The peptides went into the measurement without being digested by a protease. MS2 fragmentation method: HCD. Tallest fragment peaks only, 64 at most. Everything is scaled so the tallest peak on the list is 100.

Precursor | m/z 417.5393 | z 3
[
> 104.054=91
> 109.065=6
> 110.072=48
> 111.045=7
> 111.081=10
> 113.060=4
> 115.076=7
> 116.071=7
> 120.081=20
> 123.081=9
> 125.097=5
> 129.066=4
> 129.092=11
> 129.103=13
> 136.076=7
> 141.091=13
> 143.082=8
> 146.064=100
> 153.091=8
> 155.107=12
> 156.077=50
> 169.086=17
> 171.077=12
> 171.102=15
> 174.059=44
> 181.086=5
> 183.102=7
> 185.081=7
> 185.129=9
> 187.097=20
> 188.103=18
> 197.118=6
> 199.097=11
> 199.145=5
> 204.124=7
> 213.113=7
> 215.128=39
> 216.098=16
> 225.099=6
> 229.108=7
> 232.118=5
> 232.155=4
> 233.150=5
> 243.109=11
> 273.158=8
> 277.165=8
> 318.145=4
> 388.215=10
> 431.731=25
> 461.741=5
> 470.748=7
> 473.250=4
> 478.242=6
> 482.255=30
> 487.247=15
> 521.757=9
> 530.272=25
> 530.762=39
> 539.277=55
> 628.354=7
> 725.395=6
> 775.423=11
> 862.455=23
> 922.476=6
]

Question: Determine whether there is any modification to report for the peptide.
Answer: Yes. Modification(s): acetylation on the N-terminus.

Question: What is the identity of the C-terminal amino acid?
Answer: Histidine, written H.

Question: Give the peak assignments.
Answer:
156.08	y1+ +H
243.11	y2+ +S
628.35	y5+ +TRK
775.42	y6+ +F
388.22	y6++
862.46	y7+ +S
431.73	y7++
482.26	y8++ +T
539.28	y9++ +N
174.06	b1+ +(+42.01)-M
225.10	y2-H2O+
473.25	y8-H2O++
530.27	y9-H2O++
530.76	y9-NH3++
146.06	a1+
188.10	NT-CO internal
216.10	NT internal
104.05	immonium M
110.07	immonium H
120.08	immonium F

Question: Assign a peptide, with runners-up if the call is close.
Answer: (+42.01)-MNTSFTRKSH, very high, 99%

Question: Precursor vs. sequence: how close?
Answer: Calculated m/z: 417.5364; error: +7.0 ppm.

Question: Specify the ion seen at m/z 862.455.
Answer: What appears at m/z 862.455 is y7+, namely the last 7 residues (SFTRKSH), charge 1+.